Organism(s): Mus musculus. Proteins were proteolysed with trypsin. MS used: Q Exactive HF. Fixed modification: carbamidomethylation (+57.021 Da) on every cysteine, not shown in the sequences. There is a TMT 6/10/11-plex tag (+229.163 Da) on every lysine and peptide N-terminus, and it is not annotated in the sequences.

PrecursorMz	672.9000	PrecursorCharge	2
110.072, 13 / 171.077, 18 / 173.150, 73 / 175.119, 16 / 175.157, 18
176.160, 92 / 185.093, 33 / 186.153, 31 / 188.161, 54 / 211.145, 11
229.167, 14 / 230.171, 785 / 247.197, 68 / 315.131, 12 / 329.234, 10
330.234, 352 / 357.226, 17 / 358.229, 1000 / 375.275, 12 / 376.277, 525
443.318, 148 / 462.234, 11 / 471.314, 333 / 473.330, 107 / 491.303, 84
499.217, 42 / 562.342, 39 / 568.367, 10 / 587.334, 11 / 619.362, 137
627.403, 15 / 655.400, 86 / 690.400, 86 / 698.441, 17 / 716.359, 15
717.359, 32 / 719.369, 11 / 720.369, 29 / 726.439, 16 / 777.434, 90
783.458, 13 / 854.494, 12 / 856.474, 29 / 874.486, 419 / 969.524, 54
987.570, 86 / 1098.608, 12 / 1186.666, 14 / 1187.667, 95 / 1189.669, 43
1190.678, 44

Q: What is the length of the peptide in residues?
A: Its length is 9 residues.

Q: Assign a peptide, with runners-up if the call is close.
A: QLPSAGADK
Posterior probability: 0.99

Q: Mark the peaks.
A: internal PS 185.093, internal LP 211.145, cleaved tag 230.171, internal AGAD 315.131, a1 330.234, b1 358.229, y1 376.277, a2 443.318, b2 471.314, y2 491.303, internal PSAGAD 499.217, y3 562.342, b3 568.367, y4 619.362, a4 627.403, b4 655.400, y5 690.400, a5 698.441, b5 726.439, y6 777.434, b6 783.458, b7 854.494, y7-H2O 856.474, y7 874.486, b8 969.524, y8 987.570